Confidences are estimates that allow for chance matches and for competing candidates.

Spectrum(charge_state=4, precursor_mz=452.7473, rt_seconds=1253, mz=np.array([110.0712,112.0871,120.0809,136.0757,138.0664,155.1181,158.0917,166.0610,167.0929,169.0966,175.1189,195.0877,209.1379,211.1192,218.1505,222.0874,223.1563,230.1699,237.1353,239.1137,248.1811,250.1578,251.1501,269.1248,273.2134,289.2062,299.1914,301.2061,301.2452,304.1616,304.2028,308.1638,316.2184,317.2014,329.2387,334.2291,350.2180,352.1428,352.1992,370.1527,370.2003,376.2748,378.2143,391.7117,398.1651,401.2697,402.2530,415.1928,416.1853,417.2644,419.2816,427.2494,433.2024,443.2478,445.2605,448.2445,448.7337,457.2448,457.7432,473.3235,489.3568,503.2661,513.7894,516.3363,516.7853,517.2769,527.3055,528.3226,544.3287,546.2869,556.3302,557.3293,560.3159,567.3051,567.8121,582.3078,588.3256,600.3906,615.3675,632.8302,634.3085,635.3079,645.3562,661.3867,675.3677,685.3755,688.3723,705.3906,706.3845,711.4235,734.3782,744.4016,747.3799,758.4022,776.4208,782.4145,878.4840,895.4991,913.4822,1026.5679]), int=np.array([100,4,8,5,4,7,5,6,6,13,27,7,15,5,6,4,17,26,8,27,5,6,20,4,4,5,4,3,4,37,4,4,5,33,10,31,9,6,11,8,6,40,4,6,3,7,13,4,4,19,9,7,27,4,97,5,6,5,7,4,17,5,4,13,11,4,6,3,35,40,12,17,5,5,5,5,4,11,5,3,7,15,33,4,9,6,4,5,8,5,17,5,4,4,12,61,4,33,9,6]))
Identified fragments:
m/z 175.12: y1 +R
m/z 304.16: y2 +E
m/z 433.20: y3 +E
m/z 546.29: y4 +I
m/z 645.36: y5 +V
m/z 782.41: y6 +H
m/z 391.71: y6(2+)
m/z 895.50: y7 +L
m/z 516.79: y8(2+) +H
m/z 567.31: y9(2+) +T
m/z 632.83: y10(2+) +M
m/z 317.20: b1 +[+229.1629]-S
m/z 445.26: b2 +Q
m/z 544.33: b3 +V
m/z 675.37: b4 +M
m/z 776.42: b5 +T
m/z 913.48: b6 +H
m/z 457.24: b6(2+)
m/z 1026.57: b7 +L
m/z 513.79: b7(2+)
m/z 582.31: b8(2+) +H
m/z 158.09: y1-NH3
m/z 415.19: y3-H2O
m/z 878.48: y7-NH3
m/z 427.25: b2-H2O
m/z 527.31: b3-NH3
m/z 758.40: b5-H2O
m/z 448.73: b6-NH3(2+)
m/z 744.40: b11-NH3(2+)
m/z 289.21: a1
m/z 417.26: a2
m/z 516.34: a3
m/z 209.14: HV-CO internal
m/z 211.12: TH-CO internal
m/z 223.16: HL-CO internal
m/z 237.14: HV internal
m/z 239.11: TH internal
m/z 251.15: HL internal
m/z 350.22: LHV internal
m/z 352.14: MTH-H2O internal
m/z 352.20: THL internal
m/z 370.15: MTH internal
m/z 110.07: H immonium
m/z 112.09: R-NH3 immonium
m/z 230.17: tag ion
m/z 567.81: y9(2+) iso1
Rank 1: [+229.1629]-SQVMTHLHVIEER
Conf.: 0.99
Mods: a TMT 6/10/11-plex tag on the N-terminus | Formula: C75[13C]4H131N22[15N]O23S | Matched intensity: 67% | Backbone bonds with an ion: 12 of 12 | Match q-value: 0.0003 | Observed mass: 1806.960 Da | Residues the ladder does not order: none

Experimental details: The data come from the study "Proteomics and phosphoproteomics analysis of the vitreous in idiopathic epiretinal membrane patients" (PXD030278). Source organism: Homo sapiens. Conditions of this sample: material: vitreous humor. Digest: trypsin. Fragmentation by HCD; spectra measured on Orbitrap Exploris 480.